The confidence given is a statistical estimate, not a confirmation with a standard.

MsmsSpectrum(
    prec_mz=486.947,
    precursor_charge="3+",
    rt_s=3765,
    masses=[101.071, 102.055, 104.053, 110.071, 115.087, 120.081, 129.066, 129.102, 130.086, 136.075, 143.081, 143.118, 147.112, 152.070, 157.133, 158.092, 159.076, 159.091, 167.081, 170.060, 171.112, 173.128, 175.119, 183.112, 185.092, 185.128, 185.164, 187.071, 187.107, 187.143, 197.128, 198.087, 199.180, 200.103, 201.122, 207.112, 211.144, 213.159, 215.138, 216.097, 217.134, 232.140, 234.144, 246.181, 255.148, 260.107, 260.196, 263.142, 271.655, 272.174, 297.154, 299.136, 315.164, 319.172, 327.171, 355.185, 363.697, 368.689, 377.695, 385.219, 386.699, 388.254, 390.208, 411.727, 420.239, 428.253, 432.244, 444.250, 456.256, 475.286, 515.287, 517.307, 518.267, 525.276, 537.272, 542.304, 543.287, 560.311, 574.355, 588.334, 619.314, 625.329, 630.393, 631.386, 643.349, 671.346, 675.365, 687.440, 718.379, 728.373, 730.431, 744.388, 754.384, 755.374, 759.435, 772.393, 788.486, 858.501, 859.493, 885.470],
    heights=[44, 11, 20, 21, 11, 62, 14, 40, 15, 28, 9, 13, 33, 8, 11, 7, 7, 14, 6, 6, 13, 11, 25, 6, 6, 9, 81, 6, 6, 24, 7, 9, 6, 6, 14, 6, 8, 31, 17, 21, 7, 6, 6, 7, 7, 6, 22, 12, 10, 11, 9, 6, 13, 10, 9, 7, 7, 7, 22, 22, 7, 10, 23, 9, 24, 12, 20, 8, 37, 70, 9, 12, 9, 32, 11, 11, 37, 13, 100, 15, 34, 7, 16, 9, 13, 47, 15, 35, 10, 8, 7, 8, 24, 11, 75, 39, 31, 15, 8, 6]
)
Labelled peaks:
101.071: imm. Q
129.102: y1-H2O
130.086: y1-NH3
147.112: y1
260.196: y2
263.142: b5-H2O++
297.154: int VSQ-H2O
315.164: int VSQ
327.171: b6-H2O++
377.695: b7-H2O++
385.219: b3
386.699: b7++
388.254: y3
428.253: int LVSQ
456.256: b4
475.286: y4
525.276: b5-H2O
543.287: b5
574.355: y5
643.349: y12-NH3++
671.346: b6
687.440: y6
754.384: b7-H2O
755.374: b7-NH3
772.393: b7
788.486: y7
885.470: b8
Potential peptides:
1) RLDASQTLVSQLK [secure]
PTMs: none
Formula: C62H111N19O21
Calculated monoisotopic mass: 1457.8202 Da
Bonds covered: 10 of 12
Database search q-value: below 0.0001
Protein's organism: Marchantia polymorpha
Precursor neutral mass: 1457.819 Da
Residues the ladder does not order: R1-D3

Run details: Sample origin: Marchantia polymorpha. The sample: run type: fraction series; material: thallus with rhizoids; pooled conditions: Tak-1, Tak-2, Mpfer-1, Mpmri-1; extract: strong cation exchange fractionation; fraction: SCX fraction 8. Digestion: trypsin. Acquisition: HCD on Q Exactive Plus.